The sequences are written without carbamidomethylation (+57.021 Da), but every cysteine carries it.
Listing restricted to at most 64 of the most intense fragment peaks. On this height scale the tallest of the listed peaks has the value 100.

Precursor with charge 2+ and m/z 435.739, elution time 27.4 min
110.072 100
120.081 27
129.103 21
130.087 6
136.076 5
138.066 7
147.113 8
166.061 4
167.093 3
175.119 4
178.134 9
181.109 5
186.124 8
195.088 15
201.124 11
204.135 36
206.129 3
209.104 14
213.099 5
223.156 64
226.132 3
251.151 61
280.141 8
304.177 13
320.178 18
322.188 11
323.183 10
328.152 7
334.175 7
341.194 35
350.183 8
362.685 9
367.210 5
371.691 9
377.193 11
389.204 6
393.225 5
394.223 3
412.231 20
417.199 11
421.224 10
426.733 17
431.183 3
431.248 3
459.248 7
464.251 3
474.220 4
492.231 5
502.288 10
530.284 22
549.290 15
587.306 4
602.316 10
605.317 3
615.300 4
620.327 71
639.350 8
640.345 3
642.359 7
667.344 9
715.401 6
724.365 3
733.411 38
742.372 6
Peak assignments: y1 +K 147.113; y2 +G 204.135; y3 +H 341.194; y4 +A 412.231; y5 +H 549.290; y6 +A 620.327; y7 +L 733.411; y7(2+) 367.210; b2 +HL 251.151; b3 +A 322.188; b4 +H 459.248; b5 +A 530.284; b6 +H 667.344; b6(2+) 334.175; b7 +G 724.365; b7(2+) 362.685; y1-H2O 129.103; y1-NH3 130.087; y2-H2O 186.124; y3-H2O 323.183; y4-H2O 394.223; b3-H2O 304.177; a2 223.156; a5 502.288; a6 639.350; prec-H2O(2+) 426.733; int(HG-CO) 167.093; int(AH-CO) 181.109; int(HG) 195.088; int(AH) 209.104; int(AHA) 280.141; int(LAHA) 393.225; int(AHAH) 417.199; imm H 110.072
Peptide: HLAHAHGK, 0.99
Modified residues: none
From protein: Carbohydrate sulfotransferase 15 (CHST15, Q7LFX5)
Protein positions: 239-246
Order not fixed by the main ion series: none

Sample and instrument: Organism: Homo sapiens. The spectra were recorded with HCD fragmentation.